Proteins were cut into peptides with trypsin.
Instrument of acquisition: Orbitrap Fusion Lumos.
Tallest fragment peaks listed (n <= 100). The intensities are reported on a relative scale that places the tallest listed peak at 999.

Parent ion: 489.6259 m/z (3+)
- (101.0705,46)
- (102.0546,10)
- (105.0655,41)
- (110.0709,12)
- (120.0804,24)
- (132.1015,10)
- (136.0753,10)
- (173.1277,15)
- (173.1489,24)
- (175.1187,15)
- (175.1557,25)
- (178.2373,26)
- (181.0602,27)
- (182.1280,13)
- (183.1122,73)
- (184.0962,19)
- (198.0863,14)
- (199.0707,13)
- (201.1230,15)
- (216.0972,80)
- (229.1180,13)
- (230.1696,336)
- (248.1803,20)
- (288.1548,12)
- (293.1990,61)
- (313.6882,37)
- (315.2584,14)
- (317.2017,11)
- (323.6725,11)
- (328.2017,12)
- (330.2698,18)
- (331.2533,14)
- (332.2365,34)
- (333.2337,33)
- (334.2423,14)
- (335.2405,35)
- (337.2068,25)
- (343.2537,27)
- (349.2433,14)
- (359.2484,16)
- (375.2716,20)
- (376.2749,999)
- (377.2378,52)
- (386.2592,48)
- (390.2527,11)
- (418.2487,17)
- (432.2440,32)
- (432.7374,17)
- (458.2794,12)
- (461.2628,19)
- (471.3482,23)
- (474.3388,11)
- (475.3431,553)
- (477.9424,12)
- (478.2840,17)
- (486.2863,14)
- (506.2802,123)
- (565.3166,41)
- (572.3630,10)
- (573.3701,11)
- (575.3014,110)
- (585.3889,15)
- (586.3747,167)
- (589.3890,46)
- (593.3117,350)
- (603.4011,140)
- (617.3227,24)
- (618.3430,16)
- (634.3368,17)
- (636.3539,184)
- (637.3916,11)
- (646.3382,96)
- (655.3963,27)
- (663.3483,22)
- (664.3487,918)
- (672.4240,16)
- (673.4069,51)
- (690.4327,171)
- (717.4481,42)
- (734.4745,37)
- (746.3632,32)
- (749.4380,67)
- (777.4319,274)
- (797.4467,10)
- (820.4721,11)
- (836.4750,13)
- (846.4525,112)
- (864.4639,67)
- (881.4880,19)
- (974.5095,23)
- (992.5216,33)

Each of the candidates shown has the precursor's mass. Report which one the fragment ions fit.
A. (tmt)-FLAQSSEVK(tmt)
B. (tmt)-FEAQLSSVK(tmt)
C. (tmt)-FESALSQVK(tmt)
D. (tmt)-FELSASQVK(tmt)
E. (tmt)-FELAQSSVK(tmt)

The answer is C.

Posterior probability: 99%
Identified fragments: [(101.0705, "imm Q"), (102.0546, "imm E"), (120.0804, "imm F"), (173.1277, "internal LS-28"), (183.1122, "internal LS-18"), (198.0863, "internal SQ-18"), (201.1230, "internal LS"), (216.0972, "internal SQ"), (230.1696, "intact tag"), (337.2068, "y4-17^2+"), (349.2433, "a1"), (359.2484, "y1-17"), (376.2749, "y1"), (377.2378, "b1"), (475.3431, "y2"), (478.2840, "a2"), (506.2802, "b2"), (565.3166, "a3"), (575.3014, "b3-18"), (585.3889, "y3-18"), (586.3747, "y3-17"), (593.3117, "b3"), (603.4011, "y3"), (636.3539, "a4"), (646.3382, "b4-18"), (664.3487, "b4"), (672.4240, "y4-18"), (673.4069, "y4-17"), (690.4327, "y4"), (749.4380, "a5"), (777.4319, "b5"), (836.4750, "a6"), (846.4525, "b6-18"), (864.4639, "b6"), (974.5095, "b7-18"), (992.5216, "b7")]